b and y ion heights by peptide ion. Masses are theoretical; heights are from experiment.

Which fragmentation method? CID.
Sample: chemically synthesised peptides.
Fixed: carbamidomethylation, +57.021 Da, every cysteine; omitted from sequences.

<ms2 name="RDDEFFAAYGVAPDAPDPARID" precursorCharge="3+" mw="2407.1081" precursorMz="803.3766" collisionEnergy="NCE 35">
<peak_list>
  <pt mz="247.129" intensity="300" label="y2"/>
  <pt mz="392.203" intensity="400" label="y7(2+)"/>
  <pt mz="403.230" intensity="400" label="y3"/>
  <pt mz="427.722" intensity="300" label="y8(2+)"/>
  <pt mz="441.193" intensity="200" label="b7(2+)"/>
  <pt mz="476.712" intensity="200" label="b8(2+)"/>
  <pt mz="485.235" intensity="100" label="y9(2+)"/>
  <pt mz="533.762" intensity="2600" label="y10(2+)"/>
  <pt mz="558.243" intensity="800" label="b9(2+)"/>
  <pt mz="569.280" intensity="2100" label="y11(2+)"/>
  <pt mz="571.320" intensity="1600" label="y5"/>
  <pt mz="586.754" intensity="1600" label="b10(2+)"/>
  <pt mz="618.815" intensity="300" label="y12(2+)"/>
  <pt mz="636.288" intensity="3799" label="b11(2+)"/>
  <pt mz="647.325" intensity="600" label="y13(2+)"/>
  <pt mz="663.273" intensity="900" label="b5"/>
  <pt mz="671.807" intensity="10000" label="b12(2+)"/>
  <pt mz="686.347" intensity="300" label="y6"/>
  <pt mz="720.333" intensity="400" label="b13(2+)"/>
  <pt mz="728.857" intensity="500" label="y14(2+)"/>
  <pt mz="764.376" intensity="400" label="y15(2+)"/>
  <pt mz="777.847" intensity="800" label="b14(2+)"/>
  <pt mz="783.400" intensity="2300" label="y7"/>
  <pt mz="810.342" intensity="200" label="b6"/>
  <pt mz="813.365" intensity="1000" label="b15(2+)"/>
  <pt mz="854.437" intensity="1000" label="y8"/>
  <pt mz="861.892" intensity="200" label="b16(2+)"/>
  <pt mz="873.428" intensity="200" label="y17(2+)"/>
  <pt mz="881.379" intensity="600" label="b7"/>
  <pt mz="919.405" intensity="1801" label="b17(2+)"/>
  <pt mz="946.963" intensity="400" label="y18(2+)"/>
  <pt mz="952.416" intensity="1200" label="b8"/>
  <pt mz="967.931" intensity="300" label="b18(2+)"/>
  <pt mz="969.464" intensity="600" label="y9"/>
  <pt mz="1003.450" intensity="1500" label="b19(2+)"/>
  <pt mz="1066.516" intensity="7798" label="y10"/>
  <pt mz="1068.997" intensity="300" label="y20(2+)"/>
  <pt mz="1081.500" intensity="6099" label="b20(2+)"/>
  <pt mz="1115.479" intensity="800" label="b9"/>
  <pt mz="1137.553" intensity="1899" label="y11"/>
  <pt mz="1172.501" intensity="1300" label="b10"/>
  <pt mz="1236.622" intensity="200" label="y12"/>
  <pt mz="1271.569" intensity="1000" label="b11"/>
  <pt mz="1293.643" intensity="400" label="y13"/>
  <pt mz="1342.606" intensity="1700" label="b12"/>
</peak_list>
</ms2>

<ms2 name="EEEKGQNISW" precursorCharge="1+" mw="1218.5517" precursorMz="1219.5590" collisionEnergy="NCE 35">
<peak_list>
  <pt mz="388.135" intensity="300" label="b3"/>
  <pt mz="516.230" intensity="800" label="b4"/>
  <pt mz="573.251" intensity="600" label="b5"/>
  <pt mz="701.310" intensity="2800" label="b6"/>
  <pt mz="704.336" intensity="900" label="y6"/>
  <pt mz="815.353" intensity="3201" label="b7"/>
  <pt mz="832.431" intensity="6099" label="y7"/>
  <pt mz="928.437" intensity="6499" label="b8"/>
  <pt mz="961.474" intensity="10000" label="y8"/>
  <pt mz="1015.469" intensity="6499" label="b9"/>
  <pt mz="1090.516" intensity="1500" label="y9"/>
</peak_list>
</ms2>

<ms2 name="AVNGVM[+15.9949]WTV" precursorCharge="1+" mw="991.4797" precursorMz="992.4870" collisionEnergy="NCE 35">
<peak_list>
  <pt mz="342.177" intensity="100" label="b4"/>
  <pt mz="405.213" intensity="400" label="y3"/>
  <pt mz="441.246" intensity="400" label="b5"/>
  <pt mz="552.249" intensity="5298" label="y4"/>
  <pt mz="588.281" intensity="3501" label="b6"/>
  <pt mz="651.317" intensity="300" label="y5"/>
  <pt mz="708.339" intensity="800" label="y6"/>
  <pt mz="774.360" intensity="8501" label="b7"/>
  <pt mz="822.381" intensity="6602" label="y7"/>
  <pt mz="875.408" intensity="10000" label="b8"/>
  <pt mz="921.450" intensity="100" label="y8"/>
</peak_list>
</ms2>

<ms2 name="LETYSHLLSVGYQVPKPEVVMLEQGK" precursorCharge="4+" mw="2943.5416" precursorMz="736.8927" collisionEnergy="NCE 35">
<peak_list>
  <pt mz="243.134" intensity="200" label="b2"/>
  <pt mz="332.193" intensity="100" label="y3"/>
  <pt mz="344.182" intensity="100" label="b3"/>
  <pt mz="353.184" intensity="400" label="y6(2+)"/>
  <pt mz="402.718" intensity="600" label="y7(2+)"/>
  <pt mz="461.235" intensity="1000" label="y4"/>
  <pt mz="479.256" intensity="400" label="b8(2+)"/>
  <pt mz="507.245" intensity="100" label="b4"/>
  <pt mz="522.772" intensity="200" label="b9(2+)"/>
  <pt mz="527.961" intensity="100" label="y14(3+)"/>
  <pt mz="565.300" intensity="300" label="y10(2+)"/>
  <pt mz="572.306" intensity="300" label="b10(2+)"/>
  <pt mz="574.320" intensity="2000" label="y5"/>
  <pt mz="582.315" intensity="800" label="y15(3+)"/>
  <pt mz="600.817" intensity="500" label="b11(2+)"/>
  <pt mz="605.993" intensity="200" label="b16(3+)"/>
  <pt mz="629.347" intensity="200" label="y11(2+)"/>
  <pt mz="634.345" intensity="500" label="y17(3+)"/>
  <pt mz="663.356" intensity="600" label="y18(3+)"/>
  <pt mz="677.874" intensity="4500" label="y12(2+)"/>
  <pt mz="681.358" intensity="300" label="b18(3+)"/>
  <pt mz="682.348" intensity="800" label="b12(2+)"/>
  <pt mz="701.050" intensity="200" label="y19(3+)"/>
  <pt mz="705.360" intensity="3000" label="y6"/>
  <pt mz="714.381" intensity="700" label="b19(3+)"/>
  <pt mz="727.408" intensity="2800" label="y13(2+)"/>
  <pt mz="746.378" intensity="300" label="b13(2+)"/>
  <pt mz="747.404" intensity="700" label="b20(3+)"/>
  <pt mz="784.431" intensity="600" label="y21(3+)"/>
  <pt mz="791.437" intensity="3601" label="y14(2+)"/>
  <pt mz="795.912" intensity="1500" label="b14(2+)"/>
  <pt mz="804.428" intensity="600" label="y7"/>
  <pt mz="813.442" intensity="300" label="y22(3+)"/>
  <pt mz="828.778" intensity="200" label="b22(3+)"/>
  <pt mz="844.420" intensity="400" label="b7"/>
  <pt mz="867.796" intensity="300" label="y23(3+)"/>
  <pt mz="871.793" intensity="200" label="b23(3+)"/>
  <pt mz="872.969" intensity="1500" label="y15(2+)"/>
  <pt mz="901.479" intensity="10000" label="y16(2+)"/>
  <pt mz="903.497" intensity="300" label="y8"/>
  <pt mz="908.486" intensity="200" label="b16(2+)"/>
  <pt mz="914.479" intensity="100" label="b24(3+)"/>
  <pt mz="933.486" intensity="200" label="b25(3+)"/>
  <pt mz="944.493" intensity="900" label="y25(3+)"/>
  <pt mz="951.014" intensity="500" label="y17(2+)"/>
  <pt mz="957.012" intensity="200" label="b17(2+)"/>
  <pt mz="957.504" intensity="400" label="b8"/>
  <pt mz="994.530" intensity="1801" label="y18(2+)"/>
  <pt mz="1021.533" intensity="800" label="b18(2+)"/>
  <pt mz="1032.539" intensity="300" label="y9"/>
  <pt mz="1044.536" intensity="500" label="b9"/>
  <pt mz="1051.072" intensity="300" label="y19(2+)"/>
  <pt mz="1071.068" intensity="3000" label="b19(2+)"/>
  <pt mz="1120.602" intensity="2000" label="b20(2+)"/>
  <pt mz="1129.592" intensity="300" label="y10"/>
  <pt mz="1143.604" intensity="500" label="b10"/>
  <pt mz="1186.122" intensity="400" label="b21(2+)"/>
  <pt mz="1200.626" intensity="400" label="b11"/>
  <pt mz="1590.816" intensity="100" label="b14"/>
</peak_list>
</ms2>

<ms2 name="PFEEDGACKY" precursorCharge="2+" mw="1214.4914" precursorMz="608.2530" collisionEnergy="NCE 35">
<peak_list>
  <pt mz="182.081" intensity="435" label="y1"/>
  <pt mz="245.128" intensity="3044" label="b2"/>
  <pt mz="310.176" intensity="1740" label="y2"/>
  <pt mz="374.171" intensity="3044" label="b3"/>
  <pt mz="470.207" intensity="2174" label="y3"/>
  <pt mz="503.214" intensity="3044" label="b4"/>
  <pt mz="517.716" intensity="870" label="b9(2+)"/>
  <pt mz="541.244" intensity="870" label="y4"/>
  <pt mz="559.727" intensity="870" label="y9(2+)"/>
  <pt mz="598.265" intensity="10000" label="y5"/>
  <pt mz="618.241" intensity="3914" label="b5"/>
  <pt mz="713.292" intensity="3044" label="y6"/>
  <pt mz="746.299" intensity="1740" label="b7"/>
  <pt mz="842.335" intensity="3479" label="y7"/>
  <pt mz="906.330" intensity="4783" label="b8"/>
  <pt mz="971.378" intensity="9131" label="y8"/>
  <pt mz="1034.425" intensity="2174" label="b9"/>
  <pt mz="1118.446" intensity="2610" label="y9"/>
</peak_list>
</ms2>

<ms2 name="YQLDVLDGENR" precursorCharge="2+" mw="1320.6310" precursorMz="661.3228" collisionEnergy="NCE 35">
<peak_list>
  <pt mz="289.162" intensity="500" label="y2"/>
  <pt mz="292.129" intensity="3401" label="b2"/>
  <pt mz="405.213" intensity="1100" label="b3"/>
  <pt mz="418.204" intensity="200" label="y3"/>
  <pt mz="475.226" intensity="2300" label="y4"/>
  <pt mz="520.240" intensity="1200" label="b4"/>
  <pt mz="579.791" intensity="400" label="y10(2+)"/>
  <pt mz="590.253" intensity="3701" label="y5"/>
  <pt mz="619.309" intensity="2400" label="b5"/>
  <pt mz="703.337" intensity="5498" label="y6"/>
  <pt mz="732.393" intensity="1700" label="b6"/>
  <pt mz="802.405" intensity="1899" label="y7"/>
  <pt mz="847.420" intensity="1500" label="b7"/>
  <pt mz="917.432" intensity="4700" label="y8"/>
  <pt mz="1030.516" intensity="10000" label="y9"/>
  <pt mz="1033.484" intensity="800" label="b9"/>
  <pt mz="1147.527" intensity="700" label="b10"/>
</peak_list>
</ms2>

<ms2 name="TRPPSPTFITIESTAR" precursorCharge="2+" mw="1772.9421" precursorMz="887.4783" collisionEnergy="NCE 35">
<peak_list>
  <pt mz="258.156" intensity="400" label="b2"/>
  <pt mz="434.236" intensity="1600" label="y4"/>
  <pt mz="499.277" intensity="100" label="b9(2+)"/>
  <pt mz="539.294" intensity="200" label="b5"/>
  <pt mz="549.801" intensity="200" label="b10(2+)"/>
  <pt mz="563.278" intensity="300" label="y5"/>
  <pt mz="606.343" intensity="100" label="b11(2+)"/>
  <pt mz="618.335" intensity="200" label="y11(2+)"/>
  <pt mz="661.851" intensity="200" label="y12(2+)"/>
  <pt mz="670.864" intensity="200" label="b12(2+)"/>
  <pt mz="676.362" intensity="300" label="y6"/>
  <pt mz="710.378" intensity="200" label="y13(2+)"/>
  <pt mz="737.394" intensity="700" label="b7"/>
  <pt mz="758.904" intensity="7998" label="y14(2+)"/>
  <pt mz="764.904" intensity="200" label="b14(2+)"/>
  <pt mz="777.410" intensity="700" label="y7"/>
  <pt mz="800.422" intensity="300" label="b15(2+)"/>
  <pt mz="836.954" intensity="400" label="y15(2+)"/>
  <pt mz="890.494" intensity="200" label="y8"/>
  <pt mz="997.547" intensity="700" label="b9"/>
  <pt mz="1037.563" intensity="500" label="y9"/>
  <pt mz="1098.594" intensity="500" label="b10"/>
  <pt mz="1138.610" intensity="300" label="y10"/>
  <pt mz="1211.678" intensity="700" label="b11"/>
  <pt mz="1235.663" intensity="2100" label="y11"/>
  <pt mz="1322.695" intensity="800" label="y12"/>
  <pt mz="1340.721" intensity="3501" label="b12"/>
  <pt mz="1419.748" intensity="600" label="y13"/>
  <pt mz="1427.753" intensity="300" label="b13"/>
  <pt mz="1516.801" intensity="10000" label="y14"/>
  <pt mz="1528.801" intensity="200" label="b14"/>
  <pt mz="1599.838" intensity="1100" label="b15"/>
</peak_list>
</ms2>

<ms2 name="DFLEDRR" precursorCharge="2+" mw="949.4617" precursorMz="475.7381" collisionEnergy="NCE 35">
<peak_list>
  <pt mz="175.119" intensity="800" label="y1"/>
  <pt mz="263.103" intensity="1000" label="b2"/>
  <pt mz="331.220" intensity="3601" label="y2"/>
  <pt mz="344.690" intensity="300" label="y5(2+)"/>
  <pt mz="376.187" intensity="700" label="b3"/>
  <pt mz="418.225" intensity="10000" label="y6(2+)"/>
  <pt mz="446.247" intensity="400" label="y3"/>
  <pt mz="505.229" intensity="700" label="b4"/>
  <pt mz="575.290" intensity="100" label="y4"/>
  <pt mz="620.256" intensity="1000" label="b5"/>
  <pt mz="776.357" intensity="200" label="b6"/>
</peak_list>
</ms2>

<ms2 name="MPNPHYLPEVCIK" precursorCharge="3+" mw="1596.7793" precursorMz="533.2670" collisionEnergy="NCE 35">
<peak_list>
  <pt mz="343.143" intensity="400" label="b3"/>
  <pt mz="370.663" intensity="1300" label="b6(2+)"/>
  <pt mz="373.199" intensity="5098" label="y6(2+)"/>
  <pt mz="420.228" intensity="100" label="y3"/>
  <pt mz="427.205" intensity="4800" label="b7(2+)"/>
  <pt mz="429.741" intensity="300" label="y7(2+)"/>
  <pt mz="511.273" intensity="300" label="y8(2+)"/>
  <pt mz="519.296" intensity="500" label="y4"/>
  <pt mz="577.255" intensity="500" label="b5"/>
  <pt mz="579.802" intensity="500" label="y9(2+)"/>
  <pt mz="628.329" intensity="700" label="y10(2+)"/>
  <pt mz="648.339" intensity="200" label="y5"/>
  <pt mz="669.802" intensity="200" label="b11(2+)"/>
  <pt mz="685.350" intensity="800" label="y11(2+)"/>
  <pt mz="733.877" intensity="10000" label="y12(2+)"/>
  <pt mz="740.318" intensity="600" label="b6"/>
  <pt mz="745.391" intensity="5400" label="y6"/>
  <pt mz="853.403" intensity="1700" label="b7"/>
  <pt mz="858.475" intensity="300" label="y7"/>
  <pt mz="1021.539" intensity="100" label="y8"/>
</peak_list>
</ms2>

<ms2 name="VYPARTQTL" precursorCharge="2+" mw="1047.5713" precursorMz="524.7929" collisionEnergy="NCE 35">
<peak_list>
  <pt mz="263.139" intensity="1200" label="b2"/>
  <pt mz="393.727" intensity="10000" label="y7(2+)"/>
  <pt mz="459.246" intensity="400" label="b8(2+)"/>
  <pt mz="475.259" intensity="200" label="y8(2+)"/>
  <pt mz="786.447" intensity="3799" label="y7"/>
  <pt mz="816.436" intensity="200" label="b7"/>
</peak_list>
</ms2>